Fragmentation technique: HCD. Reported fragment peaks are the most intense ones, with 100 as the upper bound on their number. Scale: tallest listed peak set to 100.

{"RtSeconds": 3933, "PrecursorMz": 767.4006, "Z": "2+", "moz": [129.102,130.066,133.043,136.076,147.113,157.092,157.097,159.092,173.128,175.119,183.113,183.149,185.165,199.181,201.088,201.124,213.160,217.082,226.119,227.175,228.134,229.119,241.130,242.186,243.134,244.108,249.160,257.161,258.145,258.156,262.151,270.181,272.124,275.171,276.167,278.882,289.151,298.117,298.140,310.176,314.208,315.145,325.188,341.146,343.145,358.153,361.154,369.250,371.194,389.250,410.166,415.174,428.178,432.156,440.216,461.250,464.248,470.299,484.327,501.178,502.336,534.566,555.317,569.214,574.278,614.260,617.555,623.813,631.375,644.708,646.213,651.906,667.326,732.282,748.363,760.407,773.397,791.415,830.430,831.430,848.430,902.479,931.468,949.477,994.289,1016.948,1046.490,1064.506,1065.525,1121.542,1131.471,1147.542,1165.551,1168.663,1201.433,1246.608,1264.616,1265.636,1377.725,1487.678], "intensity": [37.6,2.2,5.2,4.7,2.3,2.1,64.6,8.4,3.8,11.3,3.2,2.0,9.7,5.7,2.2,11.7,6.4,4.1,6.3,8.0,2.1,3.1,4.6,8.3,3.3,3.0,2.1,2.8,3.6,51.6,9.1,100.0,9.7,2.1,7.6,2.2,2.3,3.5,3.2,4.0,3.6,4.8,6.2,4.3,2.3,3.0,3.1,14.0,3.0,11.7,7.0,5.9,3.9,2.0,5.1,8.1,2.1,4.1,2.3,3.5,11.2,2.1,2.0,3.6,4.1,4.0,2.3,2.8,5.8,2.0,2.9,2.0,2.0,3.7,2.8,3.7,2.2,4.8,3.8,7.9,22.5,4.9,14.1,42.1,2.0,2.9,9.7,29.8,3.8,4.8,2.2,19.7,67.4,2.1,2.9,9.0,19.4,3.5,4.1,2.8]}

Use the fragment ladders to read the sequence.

Charge 2+ and m/z 767.4006 put the neutral mass of the precursor at 1532.787 Da.

Start at 19.018 (water plus a proton) and follow the y series from the C-terminus:
y1 175.119: +156.101 = R
y2 276.167: +101.048 = T
y3 389.250: +113.083 = L/I
y4 502.336: +113.086 = L/I
y5 631.375: +129.039 = E
y6 791.415: +160.040 = C(+57.02)
y7 848.430: +57.015 = G
y8 949.477: +101.047 = T
y9 1064.506: +115.029 = D
y10 1165.551: +101.045 = T
y11 1264.616: +99.065 = V
Last y -> MH+ (whole peptide): 269.18 = maybe L/I + R; order not shown

From a start of one proton (1.007), the b ions read from the N-terminal end:
b 157.097: +156.090 = maybe R, or G + V; order not shown
b 270.181: +113.084 = L/I
b 369.250: +99.069 = V
b 470.299: +101.049 = T

Together the steps give {156.090}LVTDTGC(cam)ELLTR, with each open stretch written as its mass. L = Leu or Ile.

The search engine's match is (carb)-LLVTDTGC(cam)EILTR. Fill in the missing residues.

- (carb)-L: calculated 156.090, observed 156.090
The peptide's calculated mass is 1532.787 Da.

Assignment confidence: 0.99
Peak labels: 129.102 is a1; 133.043 is immonium C(cam); 157.097 is b1; 173.128 is int VT-28; 175.119 is y1; 183.113 is int VT-18; 185.165 is int LV-28; 199.181 is int IL-28; 201.124 is int VT; 213.160 is int LV; 217.082 is int TD; 227.175 is int IL; 242.186 is a2; 243.134 is int EI; 258.156 is y2-18; 270.181 is b2; 276.167 is y2; 314.208 is int LVT; 369.250 is b3; 389.250 is y3; 470.299 is b4; 484.327 is y4-18; 502.336 is y4; 574.278 is y10-18^2+; 623.813 is y11-18^2+; 631.375 is y5; 773.397 is y6-18; 791.415 is y6; 848.430 is y7; 931.468 is y8-18; 949.477 is y8; 1046.490 is y9-18; 1064.506 is y9; 1147.542 is y10-18; 1165.551 is y10; 1246.608 is y11-18; 1264.616 is y11